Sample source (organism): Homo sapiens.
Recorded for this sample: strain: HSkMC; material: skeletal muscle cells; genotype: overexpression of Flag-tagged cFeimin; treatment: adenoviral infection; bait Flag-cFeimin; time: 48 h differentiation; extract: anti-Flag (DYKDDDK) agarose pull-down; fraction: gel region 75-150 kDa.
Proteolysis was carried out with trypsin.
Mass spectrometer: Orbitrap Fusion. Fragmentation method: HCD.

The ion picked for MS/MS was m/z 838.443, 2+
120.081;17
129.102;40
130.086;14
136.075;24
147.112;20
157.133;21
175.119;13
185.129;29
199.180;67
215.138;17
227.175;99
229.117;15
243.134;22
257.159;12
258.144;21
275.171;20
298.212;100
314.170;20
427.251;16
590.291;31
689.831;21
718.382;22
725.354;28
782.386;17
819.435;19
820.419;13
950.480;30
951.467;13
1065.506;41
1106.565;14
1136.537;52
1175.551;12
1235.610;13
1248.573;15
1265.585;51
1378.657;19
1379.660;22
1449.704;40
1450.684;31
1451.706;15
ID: ILALEADMTKWEQK
P(correct): 0.99
Mods: none
Molecular formula: C75H122N18O23S
Calculated mass: 1674.8651 Da
Cleavages seen: 11 of 13
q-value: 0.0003
What each peak is: 147.112 = y1, 275.171 = y2, 590.291 = y4, 718.382 = y5, 819.435 = y6, 950.480 = y7, 1065.506 = y8, 1136.537 = y9, 1265.585 = y10, 1378.657 = y11, 689.831 = y11^2, 1449.704 = y12, 725.354 = y12^2, 227.175 = b2, 298.212 = b3, 129.102 = y1-H2O, 130.086 = y1-NH3, 257.159 = y2-H2O, 258.144 = y2-NH3, 199.180 = a2, 157.133 = internal LA-CO, 185.129 = internal LA, 215.138 = internal LE-CO, 243.134 = internal LE, 314.170 = internal ALE, 427.251 = internal LALE, 1379.660 = y11 isotope